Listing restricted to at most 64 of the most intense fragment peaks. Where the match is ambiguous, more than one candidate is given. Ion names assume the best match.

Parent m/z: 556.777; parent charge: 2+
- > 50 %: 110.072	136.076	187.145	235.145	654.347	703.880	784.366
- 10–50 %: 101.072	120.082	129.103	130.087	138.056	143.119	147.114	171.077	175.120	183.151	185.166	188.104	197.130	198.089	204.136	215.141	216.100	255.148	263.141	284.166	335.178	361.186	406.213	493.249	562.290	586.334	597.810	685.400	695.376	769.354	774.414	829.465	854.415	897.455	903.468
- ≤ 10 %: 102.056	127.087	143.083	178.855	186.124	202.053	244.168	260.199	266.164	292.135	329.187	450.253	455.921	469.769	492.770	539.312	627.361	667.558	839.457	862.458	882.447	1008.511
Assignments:
* 101.072 = imm. Q
* 129.103 = y1-H2O
* 130.087 = y1-NH3
* 136.076 = imm. Y
* 147.114 = y1
* 186.124 = y2-H2O
* 188.104 = a2
* 198.089 = b2-H2O
* 204.136 = y2
* 216.100 = b2
* 329.187 = b3
* 335.178 = y3
* 406.213 = y4
* 493.249 = y5
* 784.366 = y7
* 897.455 = y8
Peptide call: NTIYQSAMGK - 99%
Modifications: none | Chemical formula: C47H77N13O16S | Monoisotopic mass: 1111.5332 Da | Share of listed intensity explained: 32% | From protein: MIOREX complex component 4 (MRX4, Q12467) | Protein positions: 62-71 | Species: Saccharomyces cerevisiae | Order not shown by the fragments: N1-T2, Y4-Q5

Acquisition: Origin (species): Saccharomyces cerevisiae. The peptides come from proteins digested with trypsin. Spectra were acquired by HCD fragmentation.